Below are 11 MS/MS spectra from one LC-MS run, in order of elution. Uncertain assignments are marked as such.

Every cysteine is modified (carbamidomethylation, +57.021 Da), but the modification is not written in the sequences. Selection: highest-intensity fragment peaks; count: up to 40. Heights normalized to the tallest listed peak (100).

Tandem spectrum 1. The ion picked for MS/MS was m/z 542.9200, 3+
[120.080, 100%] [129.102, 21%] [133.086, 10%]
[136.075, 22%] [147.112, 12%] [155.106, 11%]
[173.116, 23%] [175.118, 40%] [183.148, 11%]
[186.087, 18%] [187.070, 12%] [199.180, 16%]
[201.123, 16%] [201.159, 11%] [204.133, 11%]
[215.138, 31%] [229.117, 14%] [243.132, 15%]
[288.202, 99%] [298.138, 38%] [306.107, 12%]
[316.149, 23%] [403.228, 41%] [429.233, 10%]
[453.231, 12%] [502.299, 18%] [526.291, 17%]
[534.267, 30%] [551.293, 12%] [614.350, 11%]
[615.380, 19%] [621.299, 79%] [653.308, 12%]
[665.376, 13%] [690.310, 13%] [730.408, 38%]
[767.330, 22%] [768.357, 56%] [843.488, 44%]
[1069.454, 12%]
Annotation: 175.118 is y1 | 288.202 is y2 | 403.228 is y3 | 534.267 is y4 | 621.299 is y5 | 1069.454 is y9 | 316.149 is b3 | 429.233 is b4 | 298.138 is b3-H2O | 187.070 is internal GE | 201.123 is internal SL | 229.117 is internal DL | 120.080 is immonium F
Peptide: DSLLQDGEFSMDLR isolated at M+1, probability 90%
Modified residues: none
Explained intensity: 50%
Precursor neutral mass: 1625.738 Da (M+1 peak)

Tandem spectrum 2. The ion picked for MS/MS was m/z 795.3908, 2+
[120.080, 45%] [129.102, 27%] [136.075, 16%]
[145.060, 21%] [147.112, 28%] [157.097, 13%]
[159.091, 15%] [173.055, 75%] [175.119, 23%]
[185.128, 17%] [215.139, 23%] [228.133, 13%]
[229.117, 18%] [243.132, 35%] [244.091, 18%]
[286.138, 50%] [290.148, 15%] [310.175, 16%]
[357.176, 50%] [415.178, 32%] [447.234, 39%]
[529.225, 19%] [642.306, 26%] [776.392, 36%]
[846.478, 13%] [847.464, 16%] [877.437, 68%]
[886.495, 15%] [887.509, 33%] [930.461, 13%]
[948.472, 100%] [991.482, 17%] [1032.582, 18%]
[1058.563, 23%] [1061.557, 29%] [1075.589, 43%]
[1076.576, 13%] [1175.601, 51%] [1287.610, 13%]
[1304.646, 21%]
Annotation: 147.112 is y1 | 310.175 is y2 | 447.234 is y3 | 776.392 is y6 | 877.437 is y7 | 948.472 is y8 | 1061.557 is y9 | 1175.601 is y10 | 1304.646 is y11 | 173.055 is b1 | 286.138 is b2 | 415.178 is b3 | 529.225 is b4 | 642.306 is b5 | 129.102 is y1-H2O | 930.461 is y8-H2O | 1287.610 is y11-NH3 | 145.060 is a1 | 185.128 is internal LA | 215.139 is internal LE-CO | 228.133 is internal NL | 243.132 is internal LE | 244.091 is internal EN | 357.176 is internal LEN | 136.075 is immonium Y
Peptide: (+43.01)-ELENLATSLEHYK, probability 99%
Modified residues: carbamylation on the N-terminus
Explained intensity: 72%
Precursor neutral mass: 1588.767 Da

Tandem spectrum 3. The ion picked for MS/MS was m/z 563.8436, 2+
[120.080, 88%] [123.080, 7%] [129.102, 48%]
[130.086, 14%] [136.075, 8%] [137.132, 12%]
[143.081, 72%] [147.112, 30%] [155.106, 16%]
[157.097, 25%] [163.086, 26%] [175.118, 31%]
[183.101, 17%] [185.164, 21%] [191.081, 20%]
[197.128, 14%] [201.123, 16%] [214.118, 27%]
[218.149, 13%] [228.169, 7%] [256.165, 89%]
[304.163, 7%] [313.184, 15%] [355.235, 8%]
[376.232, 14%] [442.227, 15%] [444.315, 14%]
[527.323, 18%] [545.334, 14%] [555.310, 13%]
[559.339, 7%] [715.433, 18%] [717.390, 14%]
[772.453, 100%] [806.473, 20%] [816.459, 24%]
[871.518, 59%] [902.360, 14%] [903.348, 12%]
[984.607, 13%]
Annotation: 147.112 is y1 | 218.149 is y2 | 444.315 is y4 | 559.339 is y5 | 715.433 is y7 | 772.453 is y8 | 871.518 is y9 | 984.607 is y10 | 143.081 is b1 | 256.165 is b2 | 355.235 is b3 | 129.102 is y1-H2O | 130.086 is y1-NH3 | 201.123 is y2-NH3 | 228.169 is a2 | 157.097 is internal VG | 214.118 is internal VGG | 313.184 is internal VGGV
Peptide: (+43.01)-VIVGGVDLLAK, probability 99%
Modified residues: carbamylation on the N-terminus
Explained intensity: 58%
Precursor neutral mass: 1125.673 Da

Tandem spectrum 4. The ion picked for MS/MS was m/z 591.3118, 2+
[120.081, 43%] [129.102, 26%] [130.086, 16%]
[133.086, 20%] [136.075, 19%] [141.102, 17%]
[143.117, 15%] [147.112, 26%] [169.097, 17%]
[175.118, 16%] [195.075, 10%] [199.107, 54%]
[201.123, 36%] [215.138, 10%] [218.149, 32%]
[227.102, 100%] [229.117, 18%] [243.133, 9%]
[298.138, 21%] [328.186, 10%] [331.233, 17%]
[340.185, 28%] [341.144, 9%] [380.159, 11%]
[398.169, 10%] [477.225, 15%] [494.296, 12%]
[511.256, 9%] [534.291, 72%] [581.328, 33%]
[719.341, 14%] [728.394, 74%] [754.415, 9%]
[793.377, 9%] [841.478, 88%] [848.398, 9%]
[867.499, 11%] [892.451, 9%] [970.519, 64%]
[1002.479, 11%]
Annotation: 147.112 is y1 | 218.149 is y2 | 331.233 is y3 | 494.296 is y4 | 581.328 is y5 | 728.394 is y6 | 841.478 is y7 | 970.519 is y8 | 534.291 is y9++ | 341.144 is b3 | 129.102 is y1-H2O | 130.086 is y1-NH3 | 201.123 is y2-NH3 | 199.107 is internal PE-CO | 215.138 is internal EL-CO | 227.102 is internal PE | 243.133 is internal EL | 340.185 is internal PEL | 380.159 is internal FSY-H2O | 398.169 is internal FSY | 511.256 is internal LFSY | 120.081 is immonium F | 136.075 is immonium Y
Peptide: (+43.01)-APELFSYIAK, probability 99%
Modified residues: carbamylation on the N-terminus
Explained intensity: 78%
Precursor neutral mass: 1180.609 Da

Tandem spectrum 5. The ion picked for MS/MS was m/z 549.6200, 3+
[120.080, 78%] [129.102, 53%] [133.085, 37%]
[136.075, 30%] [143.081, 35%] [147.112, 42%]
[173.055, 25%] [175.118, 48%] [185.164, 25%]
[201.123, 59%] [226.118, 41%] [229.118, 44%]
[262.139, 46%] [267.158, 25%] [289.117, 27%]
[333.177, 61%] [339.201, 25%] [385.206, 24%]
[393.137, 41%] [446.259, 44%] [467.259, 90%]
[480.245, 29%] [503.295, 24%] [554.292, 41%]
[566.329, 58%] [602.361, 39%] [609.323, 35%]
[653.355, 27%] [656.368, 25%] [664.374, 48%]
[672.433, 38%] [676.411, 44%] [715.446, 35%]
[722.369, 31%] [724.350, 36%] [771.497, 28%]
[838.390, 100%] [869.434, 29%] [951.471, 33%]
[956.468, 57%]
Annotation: 147.112 is y1 | 262.139 is y2 | 333.177 is y3 | 446.259 is y4 | 609.323 is y5 | 724.350 is y6 | 838.390 is y7 | 951.471 is y8 | 129.102 is y1-H2O | 226.118 is internal PAG | 339.201 is internal PAGL | 393.137 is internal NDY | 467.259 is internal PAGLQ | 566.329 is internal PAGLQV | 136.075 is immonium Y
Peptide: (+43.01)-SPAGLQVLNDYLADK, probability 90%
Modified residues: carbamylation on the N-terminus
Explained intensity: 44%
Precursor neutral mass: 1645.838 Da

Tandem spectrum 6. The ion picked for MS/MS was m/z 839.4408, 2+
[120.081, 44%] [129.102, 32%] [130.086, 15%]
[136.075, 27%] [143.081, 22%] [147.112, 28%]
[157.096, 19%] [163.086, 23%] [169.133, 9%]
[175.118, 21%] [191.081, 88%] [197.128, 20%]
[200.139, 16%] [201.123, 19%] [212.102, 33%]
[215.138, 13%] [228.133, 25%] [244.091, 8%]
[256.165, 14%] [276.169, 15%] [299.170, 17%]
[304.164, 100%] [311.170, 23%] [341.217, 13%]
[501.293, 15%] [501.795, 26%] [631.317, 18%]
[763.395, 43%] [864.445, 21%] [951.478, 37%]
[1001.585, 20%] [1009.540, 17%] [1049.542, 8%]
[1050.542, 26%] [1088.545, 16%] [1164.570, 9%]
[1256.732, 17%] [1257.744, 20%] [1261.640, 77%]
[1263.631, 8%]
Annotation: 147.112 is y1 | 763.395 is y7 | 864.445 is y8 | 951.478 is y9 | 1050.542 is y10 | 1164.570 is y11 | 1261.640 is y12 | 631.317 is y12++ | 191.081 is b1 | 304.164 is b2 | 129.102 is y1-H2O | 130.086 is y1-NH3 | 163.086 is a1 | 276.169 is a2 | 169.133 is internal PV-CO | 197.128 is internal PV | 212.102 is internal PN | 311.170 is internal PNV | 120.081 is immonium F
Peptide: (+43.01)-FILPNVSTPVSDAFK, probability 99%
Modified residues: carbamylation on the N-terminus
Explained intensity: 65%
Precursor neutral mass: 1676.867 Da

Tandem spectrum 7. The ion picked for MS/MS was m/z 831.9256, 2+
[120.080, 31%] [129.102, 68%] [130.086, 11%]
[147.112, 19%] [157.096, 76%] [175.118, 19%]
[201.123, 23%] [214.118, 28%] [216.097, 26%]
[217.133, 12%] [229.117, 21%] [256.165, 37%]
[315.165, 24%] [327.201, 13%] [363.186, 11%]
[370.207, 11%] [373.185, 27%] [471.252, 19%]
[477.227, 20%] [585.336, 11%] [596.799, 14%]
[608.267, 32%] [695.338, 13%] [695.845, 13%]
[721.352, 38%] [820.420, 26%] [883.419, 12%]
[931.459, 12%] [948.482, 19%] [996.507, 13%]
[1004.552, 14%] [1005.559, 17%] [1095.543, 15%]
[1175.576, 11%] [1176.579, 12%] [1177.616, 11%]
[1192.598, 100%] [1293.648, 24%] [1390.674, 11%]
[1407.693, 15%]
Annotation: 147.112 is y1 | 363.186 is y3 | 477.227 is y4 | 608.267 is y5 | 721.352 is y6 | 820.420 is y7 | 948.482 is y8 | 1095.543 is y9 | 1192.598 is y10 | 596.799 is y10++ | 1293.648 is y11 | 1407.693 is y12 | 157.096 is b1 | 256.165 is b2 | 370.207 is b3 | 471.252 is b4 | 130.086 is y1-NH3 | 931.459 is y8-NH3 | 1175.576 is y10-NH3 | 1390.674 is y12-NH3 | 695.338 is y12-H2O++ | 129.102 is a1 | 214.118 is internal VN | 216.097 is internal NT | 315.165 is internal VNT | 373.185 is internal PFQ | 585.336 is internal PFQVL | 120.080 is immonium F | 695.845 is y12-H2O++ isotope | 1176.579 is y10-NH3 isotope
Peptide: (+43.01)-IVNTPFQVLMNSEK, probability 99%
Modified residues: carbamylation on the N-terminus
Explained intensity: 83%
Precursor neutral mass: 1661.837 Da

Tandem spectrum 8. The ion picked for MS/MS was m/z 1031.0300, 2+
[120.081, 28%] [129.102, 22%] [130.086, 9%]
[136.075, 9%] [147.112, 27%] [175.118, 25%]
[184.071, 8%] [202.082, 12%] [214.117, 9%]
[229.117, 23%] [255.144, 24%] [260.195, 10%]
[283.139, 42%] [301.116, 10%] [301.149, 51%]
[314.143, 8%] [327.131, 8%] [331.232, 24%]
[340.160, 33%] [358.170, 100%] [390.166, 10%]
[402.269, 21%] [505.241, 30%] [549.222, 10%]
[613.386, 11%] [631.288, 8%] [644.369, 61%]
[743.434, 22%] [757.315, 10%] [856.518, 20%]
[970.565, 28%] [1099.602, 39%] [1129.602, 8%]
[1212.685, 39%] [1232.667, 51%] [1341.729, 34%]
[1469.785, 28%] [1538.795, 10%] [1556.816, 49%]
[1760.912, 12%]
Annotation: 147.112 is y1 | 260.195 is y2 | 331.232 is y3 | 402.269 is y4 | 644.369 is y6 | 743.434 is y7 | 856.518 is y8 | 970.565 is y9 | 1099.602 is y10 | 1212.685 is y11 | 1341.729 is y12 | 1469.785 is y14 | 1556.816 is y15 | 1760.912 is y17 | 202.082 is b2 | 301.149 is b3 | 358.170 is b4 | 505.241 is b5 | 129.102 is y1-H2O | 130.086 is y1-NH3 | 1538.795 is y15-H2O | 184.071 is b2-H2O | 283.139 is b3-H2O | 340.160 is b4-H2O | 214.117 is internal VN | 314.143 is internal NQA | 120.081 is immonium F
Peptide: (+43.01)-GTVGFSGAELENLVNQAALK, probability 99%
Modified residues: carbamylation on the N-terminus
Explained intensity: 79%
Precursor neutral mass: 2060.045 Da

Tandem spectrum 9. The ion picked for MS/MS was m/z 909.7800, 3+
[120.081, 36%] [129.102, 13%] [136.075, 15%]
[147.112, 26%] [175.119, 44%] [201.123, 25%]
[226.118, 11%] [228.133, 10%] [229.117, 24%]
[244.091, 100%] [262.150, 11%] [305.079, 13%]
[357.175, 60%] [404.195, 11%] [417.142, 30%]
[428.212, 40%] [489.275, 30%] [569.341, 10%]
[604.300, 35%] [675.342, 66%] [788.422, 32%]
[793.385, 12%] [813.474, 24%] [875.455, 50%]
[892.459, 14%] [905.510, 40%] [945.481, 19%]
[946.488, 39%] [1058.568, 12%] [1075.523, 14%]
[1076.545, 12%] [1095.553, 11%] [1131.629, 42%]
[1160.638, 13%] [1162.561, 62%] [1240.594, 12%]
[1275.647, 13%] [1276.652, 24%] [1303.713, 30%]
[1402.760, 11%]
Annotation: 175.119 is y1 | 262.150 is y2 | 489.275 is y4 | 604.300 is y5 | 675.342 is y6 | 788.422 is y7 | 875.455 is y8 | 946.488 is y9 | 1075.523 is y10 | 1162.561 is y11 | 1275.647 is y12 | 244.091 is b2 | 357.175 is b3 | 428.212 is b4 | 201.123 is internal LS | 228.133 is internal LN | 229.117 is internal DL | 120.081 is immonium F | 136.075 is immonium Y | 1276.652 is y12 isotope
Peptide: DQIAYSDTSPFLILSEASLADLNSR isolated at M+1, probability 90%
Modified residues: none
Explained intensity: 67%
Precursor neutral mass: 2726.318 Da (M+1 peak)

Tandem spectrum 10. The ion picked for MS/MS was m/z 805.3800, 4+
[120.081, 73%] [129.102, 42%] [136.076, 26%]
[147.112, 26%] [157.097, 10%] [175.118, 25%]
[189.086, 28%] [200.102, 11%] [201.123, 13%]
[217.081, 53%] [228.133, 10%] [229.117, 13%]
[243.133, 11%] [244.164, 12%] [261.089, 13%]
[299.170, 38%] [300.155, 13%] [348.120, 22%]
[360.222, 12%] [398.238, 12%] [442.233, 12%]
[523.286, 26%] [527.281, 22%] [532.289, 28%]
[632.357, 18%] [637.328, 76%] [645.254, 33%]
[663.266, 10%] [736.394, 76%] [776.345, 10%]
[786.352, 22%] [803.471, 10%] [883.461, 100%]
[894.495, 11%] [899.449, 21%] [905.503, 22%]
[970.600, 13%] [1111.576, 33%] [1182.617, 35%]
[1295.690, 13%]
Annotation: 147.112 is y1 | 360.222 is y3 | 523.286 is y4 | 637.328 is y5 | 736.394 is y6 | 883.461 is y7 | 442.233 is y7++ | 1111.576 is y9 | 1182.617 is y10 | 1295.690 is y11 | 217.081 is b2 | 348.120 is b3 | 663.266 is b6 | 776.345 is b7 | 129.102 is y1-H2O | 645.254 is b6-H2O | 189.086 is a2 | 200.102 is internal AQ | 201.123 is internal LD-CO | 229.117 is internal LD | 243.133 is internal EL | 261.089 is internal EM | 300.155 is internal LAD | 120.081 is immonium F | 136.076 is immonium Y
Peptide: SEMESVLAQLDN(+0.98)YGQQELADLFVNYNVK, probability 30%; else SEMESVLAQLDNYGQ(+0.98)QELADLFVNYNVK, probability 20%; else SEMESVLAQ(+0.98)LDNYGQQELADLFVNYNVK, probability 20%; else SEMESVLAQLDNYGQQ(+0.98)ELADLFVNYNVK, probability 15%; else something else, probability 15%
Precursor neutral mass: 3217.491 Da

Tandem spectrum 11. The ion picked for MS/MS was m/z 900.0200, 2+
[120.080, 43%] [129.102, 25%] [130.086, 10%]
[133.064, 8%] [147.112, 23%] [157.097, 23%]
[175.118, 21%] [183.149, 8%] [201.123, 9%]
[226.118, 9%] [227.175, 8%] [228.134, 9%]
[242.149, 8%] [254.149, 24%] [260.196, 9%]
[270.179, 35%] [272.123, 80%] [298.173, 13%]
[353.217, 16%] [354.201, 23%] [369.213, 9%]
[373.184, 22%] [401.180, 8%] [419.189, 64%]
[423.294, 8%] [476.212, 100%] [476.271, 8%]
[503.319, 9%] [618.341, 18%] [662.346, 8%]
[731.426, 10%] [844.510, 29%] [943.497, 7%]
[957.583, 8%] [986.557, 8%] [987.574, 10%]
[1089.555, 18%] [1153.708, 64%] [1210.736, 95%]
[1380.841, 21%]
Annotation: 147.112 is y1 | 260.196 is y2 | 503.319 is y5 | 618.341 is y6 | 731.426 is y7 | 844.510 is y8 | 1153.708 is y11 | 1210.736 is y12 | 1380.841 is y14 | 272.123 is b2 | 419.189 is b3 | 476.212 is b4 | 129.102 is y1-H2O | 130.086 is y1-NH3 | 401.180 is b3-H2O | 227.175 is internal LL | 228.134 is internal GLG | 254.149 is internal GPV | 423.294 is internal PVLL | 120.080 is immonium F
Peptide: (+43.01)-DIFGLGPVLLLDATALK, probability 90%
Modified residues: carbamylation on the N-terminus
Explained intensity: 71%
Precursor neutral mass: 1798.025 Da

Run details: In terms of species, the sample is from Homo sapiens. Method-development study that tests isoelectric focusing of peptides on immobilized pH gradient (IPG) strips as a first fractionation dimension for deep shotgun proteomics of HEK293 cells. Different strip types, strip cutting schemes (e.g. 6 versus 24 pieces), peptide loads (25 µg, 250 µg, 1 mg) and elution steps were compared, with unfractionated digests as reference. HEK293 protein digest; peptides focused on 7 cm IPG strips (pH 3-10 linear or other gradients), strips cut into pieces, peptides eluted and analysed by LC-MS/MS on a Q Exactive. Proteolytic enzyme: trypsin. The data were collected using HCD fragmentation.